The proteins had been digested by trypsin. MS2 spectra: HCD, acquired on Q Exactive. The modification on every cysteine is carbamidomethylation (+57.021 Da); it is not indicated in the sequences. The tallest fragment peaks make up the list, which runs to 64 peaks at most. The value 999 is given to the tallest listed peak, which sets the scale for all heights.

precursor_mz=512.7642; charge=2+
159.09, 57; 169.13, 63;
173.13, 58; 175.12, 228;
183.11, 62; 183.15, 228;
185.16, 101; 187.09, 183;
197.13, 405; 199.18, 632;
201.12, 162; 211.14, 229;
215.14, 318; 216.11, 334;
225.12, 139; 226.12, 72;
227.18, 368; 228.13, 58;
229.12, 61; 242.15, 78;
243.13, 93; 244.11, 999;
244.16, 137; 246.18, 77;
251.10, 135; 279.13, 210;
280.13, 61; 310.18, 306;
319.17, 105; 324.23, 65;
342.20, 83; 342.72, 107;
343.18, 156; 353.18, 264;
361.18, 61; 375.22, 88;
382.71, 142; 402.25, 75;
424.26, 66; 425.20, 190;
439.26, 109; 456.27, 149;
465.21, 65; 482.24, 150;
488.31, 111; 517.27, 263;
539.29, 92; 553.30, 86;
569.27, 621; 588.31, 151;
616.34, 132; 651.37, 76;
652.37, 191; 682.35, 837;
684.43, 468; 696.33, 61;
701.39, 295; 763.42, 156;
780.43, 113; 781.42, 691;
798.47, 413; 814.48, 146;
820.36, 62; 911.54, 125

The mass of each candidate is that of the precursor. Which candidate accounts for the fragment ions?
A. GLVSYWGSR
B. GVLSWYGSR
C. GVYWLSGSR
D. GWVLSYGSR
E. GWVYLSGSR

(D)
Match counts for b and y ions: 2 for A, 3 for B, 3 for C, 8 for D and 6 for E.

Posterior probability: 99%
Assignments:
m/z 159.09: imm. W
m/z 175.12: y1
m/z 216.11: a2
m/z 244.11: b2
m/z 319.17: y3
m/z 343.18: b3
m/z 465.21: y4-NH3
m/z 482.24: y4
m/z 569.27: y5
m/z 682.35: y6
m/z 763.42: y7-H2O
m/z 781.42: y7